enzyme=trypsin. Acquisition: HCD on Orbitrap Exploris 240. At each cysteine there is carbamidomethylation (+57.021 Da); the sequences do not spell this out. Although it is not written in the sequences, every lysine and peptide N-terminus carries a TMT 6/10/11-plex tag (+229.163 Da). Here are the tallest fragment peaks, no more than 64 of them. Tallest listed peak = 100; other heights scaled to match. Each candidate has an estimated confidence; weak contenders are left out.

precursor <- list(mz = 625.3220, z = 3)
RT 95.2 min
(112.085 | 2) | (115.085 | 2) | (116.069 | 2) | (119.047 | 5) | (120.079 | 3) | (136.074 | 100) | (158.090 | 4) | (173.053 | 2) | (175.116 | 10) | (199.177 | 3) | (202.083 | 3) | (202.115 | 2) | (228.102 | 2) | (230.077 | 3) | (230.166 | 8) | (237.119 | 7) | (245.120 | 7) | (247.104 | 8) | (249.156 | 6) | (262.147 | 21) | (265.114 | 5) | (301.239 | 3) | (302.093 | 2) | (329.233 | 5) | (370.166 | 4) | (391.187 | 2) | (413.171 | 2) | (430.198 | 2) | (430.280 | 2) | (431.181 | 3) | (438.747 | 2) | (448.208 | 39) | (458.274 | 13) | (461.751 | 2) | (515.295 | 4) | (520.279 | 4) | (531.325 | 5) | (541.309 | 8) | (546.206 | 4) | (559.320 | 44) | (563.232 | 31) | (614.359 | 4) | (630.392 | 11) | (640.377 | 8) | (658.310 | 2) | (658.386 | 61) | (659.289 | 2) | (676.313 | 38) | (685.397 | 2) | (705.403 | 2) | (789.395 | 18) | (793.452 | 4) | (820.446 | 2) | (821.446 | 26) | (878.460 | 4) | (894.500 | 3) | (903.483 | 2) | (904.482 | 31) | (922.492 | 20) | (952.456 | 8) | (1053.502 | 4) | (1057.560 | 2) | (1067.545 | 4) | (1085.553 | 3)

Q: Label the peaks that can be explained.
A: y1 +R at 175.12; y2 +S at 262.15; y3 +E at 391.19; y4 +G at 448.21; y5 +D at 563.23; y6 +L at 676.31; y7 +L at 789.40; y8 +Y at 952.46; y9 +T at 1053.50; b1 +V at 329.23; b2 +E at 458.27; b3 +T at 559.32; b4 +V at 658.39; b5 +Y at 821.45; b6 +T at 922.49; b7 +Y at 1085.55; y1-NH3 at 158.09; y2-NH3 at 245.12; y4-H2O at 430.20; y4-NH3 at 431.18; y5-NH3 at 546.21; y6-H2O at 658.31; y6-NH3 at 659.29; b3-H2O at 541.31; b4-H2O at 640.38; b6-H2O at 904.48; b7-H2O at 1067.55; a1 at 301.24; a2 at 430.28; a3 at 531.33; a4 at 630.39; a5 at 793.45; a6 at 894.50; a7 at 1057.56; int. DG at 173.05; int. YT-CO at 237.12; int. YT-H2O at 247.10; int. YT at 265.11; int. DGE at 302.09; imm(R-NH3) at 112.09; imm(Y) at 136.07; tag ion at 230.17

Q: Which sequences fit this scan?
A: VETVYTYLLDGESR
Estimated probability: 0.99

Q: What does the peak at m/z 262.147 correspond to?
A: The m/z 262.147 peak is y2, meaning the last 2 residues (SR), charge 1+.